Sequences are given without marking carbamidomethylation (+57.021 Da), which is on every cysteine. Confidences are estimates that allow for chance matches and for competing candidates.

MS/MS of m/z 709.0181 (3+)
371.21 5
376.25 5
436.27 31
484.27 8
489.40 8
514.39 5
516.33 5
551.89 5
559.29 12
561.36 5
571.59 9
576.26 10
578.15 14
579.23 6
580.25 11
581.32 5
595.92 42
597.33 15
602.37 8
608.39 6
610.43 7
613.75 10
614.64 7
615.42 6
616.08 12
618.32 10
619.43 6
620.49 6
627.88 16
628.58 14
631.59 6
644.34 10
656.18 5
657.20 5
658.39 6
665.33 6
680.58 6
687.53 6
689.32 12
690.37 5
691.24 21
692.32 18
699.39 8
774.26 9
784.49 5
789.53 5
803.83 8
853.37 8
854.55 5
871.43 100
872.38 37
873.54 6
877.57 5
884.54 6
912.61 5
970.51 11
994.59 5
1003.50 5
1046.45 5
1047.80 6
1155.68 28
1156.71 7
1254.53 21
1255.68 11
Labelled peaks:
- 559.29: y5
- 774.26: y7 +NT
- 871.43: y8 +P
- 436.27: y8²⁺
- 970.51: y9 +V
- 371.21: b4
- 484.27: b5 +L
- 597.33: b6 +L
- 912.61: b9 +DSL
- 514.39: b10²⁺ +D
- 1155.68: b11 +Q
- 578.15: b11²⁺
- 1254.53: b12 +V
- 627.88: b12²⁺
- 853.37: y8-H2O
- 580.25: b6-NH3
- 884.54: a9
- 581.32: b6-NH3 M+1
- 854.55: y8-H2O M+1
- 872.38: y8 M+1
- 1156.71: b11 M+1
- 1255.68: b12 M+1
Proposed peptides: {"NANALLDSLDQVPNTPDAEK": 0.90}
Mods: none
Formula: C89H145N25O35
Theoretical neutral mass: 2124.0335 Da
Mass error: -0.5 ppm
Share of listed intensity explained: 51%
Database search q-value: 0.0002
Taxon: Myxococcus xanthus
Measured neutral mass: 2124.032 Da

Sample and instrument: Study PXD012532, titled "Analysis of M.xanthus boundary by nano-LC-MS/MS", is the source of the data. The biological source of the sample is Myxococcus xanthus DK 1622. Recorded for this sample: strain: DK1622; material: colony cells from interaction zone; medium: CTT agar (1.5%); pairing: wild type with wild type (non-boundary); genotype: wild type. The peptides come from proteins digested with trypsin. The fragmentation method was CID, and the measurements were made on LTQ Orbitrap Velos. Fragment tolerance: 0.5 m/z.